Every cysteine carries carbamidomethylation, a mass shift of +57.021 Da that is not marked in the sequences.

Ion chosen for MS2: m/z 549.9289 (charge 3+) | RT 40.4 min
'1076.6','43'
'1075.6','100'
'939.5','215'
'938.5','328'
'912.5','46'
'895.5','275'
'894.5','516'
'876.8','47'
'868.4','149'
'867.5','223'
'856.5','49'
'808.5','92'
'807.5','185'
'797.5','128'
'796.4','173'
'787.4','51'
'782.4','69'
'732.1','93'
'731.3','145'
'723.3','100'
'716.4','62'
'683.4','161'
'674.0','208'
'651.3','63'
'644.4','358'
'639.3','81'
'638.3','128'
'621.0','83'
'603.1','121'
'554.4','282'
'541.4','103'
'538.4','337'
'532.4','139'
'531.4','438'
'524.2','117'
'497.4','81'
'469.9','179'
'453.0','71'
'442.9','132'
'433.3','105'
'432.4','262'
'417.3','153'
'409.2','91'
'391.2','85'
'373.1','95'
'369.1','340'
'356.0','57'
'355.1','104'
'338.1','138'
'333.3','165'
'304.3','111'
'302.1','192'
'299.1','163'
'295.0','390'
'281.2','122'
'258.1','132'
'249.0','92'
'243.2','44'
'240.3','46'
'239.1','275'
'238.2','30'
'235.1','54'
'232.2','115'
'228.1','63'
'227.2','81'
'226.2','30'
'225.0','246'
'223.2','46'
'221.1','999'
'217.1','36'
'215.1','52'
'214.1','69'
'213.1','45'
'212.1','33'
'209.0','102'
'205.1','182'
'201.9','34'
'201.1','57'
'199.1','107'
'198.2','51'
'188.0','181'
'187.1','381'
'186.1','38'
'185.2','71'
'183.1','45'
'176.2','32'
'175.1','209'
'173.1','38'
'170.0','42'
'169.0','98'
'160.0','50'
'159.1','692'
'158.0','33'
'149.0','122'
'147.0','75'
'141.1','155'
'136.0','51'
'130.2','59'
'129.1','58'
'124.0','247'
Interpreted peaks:
159.1 a2+
175.1 y1+
187.1 b2+
302.1 b3+
304.3 y2+
355.1 b4-H2O+
373.1 b4+
391.2 b8++
417.3 y3+
469.9 y8++
538.4 y9++
554.4 y4+
603.1 y10++
638.3 y11++
674.0 y12++
683.4 y5+
731.3 y13++
796.4 y6+
867.5 y7+
868.4 y7+ iso1
938.5 y8+
939.5 y8+ iso1
1075.6 y9+
1076.6 y9+ iso1
Top candidate: DADAAEHAAIEHLER
Assignment confidence: confident, 99%
Monoisotopic mass: 1646.7649 Da; Precursor mass error: +0.0 ppm; Explained intensity: 33%; Backbone bonds with an ion: 13 of 14; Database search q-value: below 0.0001; Protein match: GntR family transcriptional regulator (MSMEI_3867, I7FFX7); Location: 192-206; Species: Mycolicibacterium smegmatis

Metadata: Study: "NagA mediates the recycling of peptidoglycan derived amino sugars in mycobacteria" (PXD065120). Taxon: Mycolicibacterium smegmatis. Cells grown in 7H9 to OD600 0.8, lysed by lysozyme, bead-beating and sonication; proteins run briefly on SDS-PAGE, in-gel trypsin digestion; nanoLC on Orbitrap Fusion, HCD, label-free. Sample details: material: whole cells; medium: Middlebrook 7H9; time: mid-exponential phase (OD600 0.8); genotype: wild type. Digest: trypsin. Instrument = Orbitrap Fusion. Fragment tolerance: 0.5 m/z.